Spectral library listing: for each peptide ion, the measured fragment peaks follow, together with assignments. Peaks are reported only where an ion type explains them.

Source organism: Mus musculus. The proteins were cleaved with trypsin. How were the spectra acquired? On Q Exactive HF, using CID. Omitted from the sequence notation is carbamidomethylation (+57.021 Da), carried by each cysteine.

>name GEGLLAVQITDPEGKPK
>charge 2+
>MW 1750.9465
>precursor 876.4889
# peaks
#1 (244.17,40) y2
#2 (329.18,106) a4
#3 (357.17,119) b4
#4 (412.22,77) internal PEGK
#5 (429.29,54) y4
#6 (442.27,51) a5
#7 (470.26,86) b5
#8 (513.30,153) a6
#9 (523.29,70) b6-H2O
#10 (541.30,123) b6
#11 (606.33,31) y11 2+
#12 (612.37,43) a7
#13 (622.36,50) b7-H2O
#14 (640.36,184) b7
#15 (655.38,369) y6
#16 (768.43,87) b8
#17 (770.42,71) y7
#18 (867.97,50) precursor-NH3 2+
#19 (871.45,236) y8
#20 (881.52,116) b9
#21 (984.54,131) y9
#22 (1097.59,29) b11
#23 (1112.60,183) y10
#24 (1211.66,148) y11
#25 (1282.71,131) y12
#26 (1395.79,82) y13
#27 (1751.95,999) precursor
Estimated probability: 99%